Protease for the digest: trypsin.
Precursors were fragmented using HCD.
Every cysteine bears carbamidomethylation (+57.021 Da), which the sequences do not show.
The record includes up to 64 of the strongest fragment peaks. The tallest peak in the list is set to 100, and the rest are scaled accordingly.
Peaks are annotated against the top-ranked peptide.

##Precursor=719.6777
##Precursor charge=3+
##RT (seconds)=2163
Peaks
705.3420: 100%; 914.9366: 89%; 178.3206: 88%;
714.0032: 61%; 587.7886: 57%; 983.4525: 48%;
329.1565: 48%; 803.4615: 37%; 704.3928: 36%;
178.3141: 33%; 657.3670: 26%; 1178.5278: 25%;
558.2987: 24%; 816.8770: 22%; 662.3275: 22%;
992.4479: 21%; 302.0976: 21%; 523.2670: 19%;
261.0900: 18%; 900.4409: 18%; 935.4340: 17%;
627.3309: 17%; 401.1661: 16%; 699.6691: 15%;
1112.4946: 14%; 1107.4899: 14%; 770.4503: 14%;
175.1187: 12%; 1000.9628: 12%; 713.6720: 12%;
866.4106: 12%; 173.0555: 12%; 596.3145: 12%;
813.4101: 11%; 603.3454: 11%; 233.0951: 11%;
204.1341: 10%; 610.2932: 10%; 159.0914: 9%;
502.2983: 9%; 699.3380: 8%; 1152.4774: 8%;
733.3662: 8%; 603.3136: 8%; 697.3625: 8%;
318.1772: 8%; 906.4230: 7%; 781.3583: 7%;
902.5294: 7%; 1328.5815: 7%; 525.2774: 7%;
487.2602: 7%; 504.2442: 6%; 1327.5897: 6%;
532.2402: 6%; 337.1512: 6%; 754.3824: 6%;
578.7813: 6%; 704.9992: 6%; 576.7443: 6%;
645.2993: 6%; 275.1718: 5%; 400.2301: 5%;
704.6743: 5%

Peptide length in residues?
18 residues in total.

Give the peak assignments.
175.1187	y1
523.2670	y8++
587.7886	y9++
645.2993	y10++
781.3583	y13++
816.8770	y14++
866.4106	y15++
914.9366	y16++
610.2932	y16+++
662.3275	y17+++
173.0555	b1
329.1565	b2
525.2774	b4
596.3145	b5
697.3625	b6
754.3824	b7
983.4525	b9
1112.4946	b10
1327.5897	b12
627.3309	y5-NH3
813.4101	y6-NH3
900.4409	y7-NH3
578.7813	y9-H2O++
906.4230	y16-NH3++
713.6720	precursor-H2O+++
714.0032	precursor-NH3+++
159.0914	imm W
1328.5815	b12 isotope

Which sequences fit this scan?
(carb)-ERPVATGNDEQSWAQNRR (0.85)